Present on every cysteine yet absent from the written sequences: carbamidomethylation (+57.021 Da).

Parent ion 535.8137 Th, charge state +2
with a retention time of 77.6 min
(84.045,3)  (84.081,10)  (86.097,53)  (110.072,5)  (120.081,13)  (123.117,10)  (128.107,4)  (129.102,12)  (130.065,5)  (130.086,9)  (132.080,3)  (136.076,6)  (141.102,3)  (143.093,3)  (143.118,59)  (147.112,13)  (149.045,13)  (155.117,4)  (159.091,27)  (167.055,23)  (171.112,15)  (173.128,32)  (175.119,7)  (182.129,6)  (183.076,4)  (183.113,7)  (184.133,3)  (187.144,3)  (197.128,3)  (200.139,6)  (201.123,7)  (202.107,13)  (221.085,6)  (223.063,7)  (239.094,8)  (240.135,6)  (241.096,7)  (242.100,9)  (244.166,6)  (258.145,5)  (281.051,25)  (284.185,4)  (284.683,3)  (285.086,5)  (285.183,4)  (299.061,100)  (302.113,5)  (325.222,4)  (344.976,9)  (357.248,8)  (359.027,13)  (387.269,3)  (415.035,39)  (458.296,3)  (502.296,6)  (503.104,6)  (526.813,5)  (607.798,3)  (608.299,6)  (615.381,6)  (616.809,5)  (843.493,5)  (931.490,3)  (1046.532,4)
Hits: {"QVDLIDLVR": "90%"}
Modified residues: none; Error: -0.3 ppm; Explained intensity: 13%; Backbone bonds with an ion: 5 of 8; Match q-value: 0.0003; Source protein: General transcription factor 3C polypeptide 4 (Gtf3c4, Q8BMQ2); Location: 532-540; Protein's organism: Mus musculus; Neutral mass: 1069.613 Da; Residues whose order the peaks leave open: Q1-V2, D3-L4, L7-V8
Fragment annotation:
* 86.097 = imm(L/I)
* 175.119 = y1
* 200.139 = a2
* 502.296 = y4
* 615.381 = y5
* 526.813 = parent-H2O(2+)
* 843.493 = y7
* 387.269 = y3
* 84.045 = imm(Q-NH3)

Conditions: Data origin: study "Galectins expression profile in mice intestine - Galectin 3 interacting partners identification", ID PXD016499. The sample was obtained from Mus musculus. The sample: strain: C57BL/6; material: jejunum enterocytes. The protease here was trypsin. Fragmentation = HCD.